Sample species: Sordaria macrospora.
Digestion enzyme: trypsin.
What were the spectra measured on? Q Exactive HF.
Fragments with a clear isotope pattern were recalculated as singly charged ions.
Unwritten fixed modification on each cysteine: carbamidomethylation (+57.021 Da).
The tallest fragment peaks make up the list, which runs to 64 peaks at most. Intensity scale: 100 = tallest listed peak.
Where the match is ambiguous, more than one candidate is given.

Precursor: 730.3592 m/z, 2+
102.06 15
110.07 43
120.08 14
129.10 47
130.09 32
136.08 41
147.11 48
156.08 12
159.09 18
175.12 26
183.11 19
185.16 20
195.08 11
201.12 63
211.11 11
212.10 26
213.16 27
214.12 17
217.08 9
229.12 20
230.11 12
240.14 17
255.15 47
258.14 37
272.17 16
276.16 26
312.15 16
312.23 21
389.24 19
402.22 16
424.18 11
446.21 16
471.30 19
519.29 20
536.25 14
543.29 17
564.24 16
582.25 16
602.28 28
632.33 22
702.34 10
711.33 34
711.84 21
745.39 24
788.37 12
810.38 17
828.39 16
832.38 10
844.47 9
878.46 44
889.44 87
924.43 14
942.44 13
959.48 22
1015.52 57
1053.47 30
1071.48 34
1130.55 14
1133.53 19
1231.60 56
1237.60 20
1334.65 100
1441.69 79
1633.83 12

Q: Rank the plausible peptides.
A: EVTDHFVNELEK
Probability correct: 0.99

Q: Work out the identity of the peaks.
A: 147.11 (y1) | 276.16 (y2) | 389.24 (y3) | 632.33 (y5) | 878.46 (y7) | 1015.52 (y8) | 1130.55 (y9) | 1231.60 (y10) | 229.12 (b2) | 582.25 (b5) | 828.39 (b7) | 942.44 (b8) | 1071.48 (b9) | 536.25 (b9++) | 129.10 (y1-H2O) | 130.09 (y1-NH3) | 258.14 (y2-H2O) | 211.11 (b2-H2O) | 312.15 (b3-H2O) | 564.24 (b5-H2O) | 810.38 (b7-H2O) | 924.43 (b8-H2O) | 1053.47 (b9-H2O) | 102.06 (a1) | 201.12 (a2) | 214.12 (internal VN) | 217.08 (internal TD) | 110.07 (imm. H) | 120.08 (imm. F)